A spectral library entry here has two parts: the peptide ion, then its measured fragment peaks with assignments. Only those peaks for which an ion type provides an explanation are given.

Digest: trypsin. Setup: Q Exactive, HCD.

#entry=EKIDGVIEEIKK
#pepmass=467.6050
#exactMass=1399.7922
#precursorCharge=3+
102.06:160 "a1" | 129.10:1000 "y1-H2O" | 130.09:109 "y1-NH3" | 147.11:193 "y1" | 240.13:230 "b2-H2O" | 257.20:54 "y2-H2O" | 258.14:59 "b2" | 258.18:18 "y2-NH3"
270.18:18 "int GVI" | 272.12:72 "int DGV" | 275.21:212 "y2" | 286.14:69 "int IDG" | 314.69:73 "y5-H2O++" | 353.22:59 "b3-H2O" | 357.21:60 "int KID" | 371.23:51 "b3"
372.18:128 "int IEE" | 380.23:73 "y6++" | 385.21:58 "int IDGV" | 388.29:126 "y3" | 499.32:51 "y4-H2O" | 500.27:33 "int EEIK" | 517.33:124 "y4" | 525.27:110 "b5-H2O"
543.28:35 "b5" | 624.34:185 "b6-H2O" | 628.37:94 "y5-H2O" | 642.34:80 "b6" | 646.38:325 "y5" | 759.46:182 "y6" | 915.55:37 "y8"
How sure: 99%

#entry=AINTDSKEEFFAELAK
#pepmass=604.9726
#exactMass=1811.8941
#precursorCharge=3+
129.10:255 "y1-H2O" | 130.09:69 "y1-NH3" | 147.11:137 "y1" | 157.13:1000 "a2" | 185.13:250 "b2" | 188.10:71 "int NT-CO" | 198.09:41 "int NT-H2O" | 200.14:44 "y2-H2O"
201.09:38 "int AE" | 216.10:121 "int NT" | 216.13:61 "int SK" | 218.15:176 "y2" | 299.17:40 "b3" | 314.17:41 "int AEL" | 331.23:127 "y3" | 348.16:55 "int FAE"
460.28:78 "y4" | 495.22:29 "int EFFA" | 531.31:142 "y5" | 649.83:83 "y11++" | 678.38:130 "y6" | 707.35:39 "y12++" | 748.87:29 "y13-H2O++" | 757.87:60 "y13++"
805.89:74 "y14-H2O++" | 814.89:177 "y14++" | 825.45:108 "y7" | 954.49:107 "y8" | 1083.54:160 "y9" | 1211.63:33 "y10" | 1413.69:35 "y12"
How sure: 99%